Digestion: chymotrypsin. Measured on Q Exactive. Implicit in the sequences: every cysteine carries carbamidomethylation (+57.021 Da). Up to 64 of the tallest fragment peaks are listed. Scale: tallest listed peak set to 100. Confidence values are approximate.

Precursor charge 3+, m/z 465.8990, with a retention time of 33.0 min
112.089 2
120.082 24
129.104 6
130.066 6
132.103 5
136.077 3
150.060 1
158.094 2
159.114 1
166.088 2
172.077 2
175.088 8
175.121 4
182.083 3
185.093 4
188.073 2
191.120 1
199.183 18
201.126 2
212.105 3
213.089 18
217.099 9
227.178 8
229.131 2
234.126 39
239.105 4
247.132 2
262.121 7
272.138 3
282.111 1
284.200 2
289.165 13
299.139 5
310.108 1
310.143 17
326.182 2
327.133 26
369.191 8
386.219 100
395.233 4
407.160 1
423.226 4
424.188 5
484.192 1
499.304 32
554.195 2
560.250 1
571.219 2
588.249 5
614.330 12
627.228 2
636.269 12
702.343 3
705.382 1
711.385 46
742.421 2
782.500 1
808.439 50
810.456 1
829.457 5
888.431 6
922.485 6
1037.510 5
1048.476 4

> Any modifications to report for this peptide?
Negative.

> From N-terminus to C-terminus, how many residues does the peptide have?
The peptide is 13 residues long.

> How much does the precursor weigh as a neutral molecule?
That works out to 1394.675 Da: (m/z − 1.00728) × 3.

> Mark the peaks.
imm R-NH3: 112.089
imm F: 120.082
y1-NH3+: 158.094
y1+: 175.121
internal PD-CO: 185.093
internal NP: 212.105
internal PD: 213.089
a2+: 234.126
b2+: 262.121
y3-NH3+: 272.138
y3+: 289.165
internal PPD: 310.143
internal PDN: 327.133
y4-NH3+: 369.191
y4+: 386.219
internal PPDI: 423.226
internal PDNP: 424.188
y5+: 499.304
a5+: 560.250
b5-NH3+: 571.219
b5+: 588.249
y6+: 614.330
internal PDNPPD: 636.269
y7+: 711.385
y8+: 808.439
y9+: 922.485
y10+: 1037.510

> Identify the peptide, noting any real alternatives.
NFPDNPPDIPGGR
Confidence in the match: firm

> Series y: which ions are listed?
y1, y3, y4, y5, y6, y7, y8, y9 and y10.